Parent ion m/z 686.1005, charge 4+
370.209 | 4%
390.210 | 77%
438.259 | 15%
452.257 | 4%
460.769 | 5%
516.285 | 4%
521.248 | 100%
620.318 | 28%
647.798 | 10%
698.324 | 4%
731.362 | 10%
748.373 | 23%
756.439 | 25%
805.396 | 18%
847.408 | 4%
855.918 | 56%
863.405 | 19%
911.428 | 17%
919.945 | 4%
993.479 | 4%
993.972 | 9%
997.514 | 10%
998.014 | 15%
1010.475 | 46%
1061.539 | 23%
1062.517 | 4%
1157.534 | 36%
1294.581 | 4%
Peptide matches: {"RKEITQFQTTLTHFFDQVMGASR": 0.99}
Modifications: none; Monoisotopic mass: 2740.3755 Da; Precursor mass error: -1.0 ppm; Matched intensity: 96%; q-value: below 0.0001; Species: Pseudomonas putida; Residues the ladder does not order: R1-Q6, T10-L11, G20-R23
Peak identities: y4 390.21; y5 521.25; y6 620.32; y7 748.37; y8 863.41; y9 1010.48; y10 1157.53; y11 1294.58; y11^2 647.80; y12^2 698.32; y14^2 805.40; y15^2 855.92; y16^2 919.95; y17^2 993.48; b6 756.44; b7^2 452.26; b8^2 516.29; b16^2 997.51; b17^2 1061.54; y7-NH3 731.36; y15-NH3^2 847.41; y16-NH3^2 911.43; b6-NH3^2 370.21; y17^2 M+1 993.97; b16^2 M+1 998.01

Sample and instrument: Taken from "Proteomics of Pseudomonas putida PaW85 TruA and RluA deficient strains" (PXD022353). Origin (species): Pseudomonas putida KT2440. Digestion: trypsin. For these measurements the instrument was LTQ Orbitrap XL.